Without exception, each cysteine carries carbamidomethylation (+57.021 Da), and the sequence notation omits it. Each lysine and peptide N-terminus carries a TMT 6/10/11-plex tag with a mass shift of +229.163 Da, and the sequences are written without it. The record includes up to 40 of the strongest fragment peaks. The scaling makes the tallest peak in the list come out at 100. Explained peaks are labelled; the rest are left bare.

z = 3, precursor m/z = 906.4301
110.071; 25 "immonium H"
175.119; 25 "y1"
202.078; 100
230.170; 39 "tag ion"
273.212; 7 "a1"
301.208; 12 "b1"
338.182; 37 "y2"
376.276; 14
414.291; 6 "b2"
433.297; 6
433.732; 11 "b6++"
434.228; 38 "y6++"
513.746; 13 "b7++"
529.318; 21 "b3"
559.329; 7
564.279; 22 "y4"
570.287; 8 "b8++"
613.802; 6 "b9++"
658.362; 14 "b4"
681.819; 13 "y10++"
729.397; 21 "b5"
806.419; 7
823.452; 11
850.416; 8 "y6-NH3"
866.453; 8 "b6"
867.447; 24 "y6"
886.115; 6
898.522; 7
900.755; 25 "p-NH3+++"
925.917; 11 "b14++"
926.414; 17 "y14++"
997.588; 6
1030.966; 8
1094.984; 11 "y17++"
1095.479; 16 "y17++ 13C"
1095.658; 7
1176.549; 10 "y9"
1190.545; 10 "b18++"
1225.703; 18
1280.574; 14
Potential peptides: {"AIDEAHCISEWGHDFRPEYR": "confident"}
Precursor mass error: +1.1 ppm | Bond coverage: 15 of 19 | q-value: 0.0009 | Neutral mass: 2716.268 Da | Order not shown by the fragments: G12-D14, F15-R16, P17-E18

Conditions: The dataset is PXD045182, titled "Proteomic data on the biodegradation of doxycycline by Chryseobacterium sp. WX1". The sample was obtained from Chryseobacterium sp. P567. Sample details: strain: WX1; material: cells; time: 24 h; medium: doxycycline degradation medium. For digestion, trypsin was used. Fragment spectra were generated by HCD and measured on Orbitrap Exploris 480.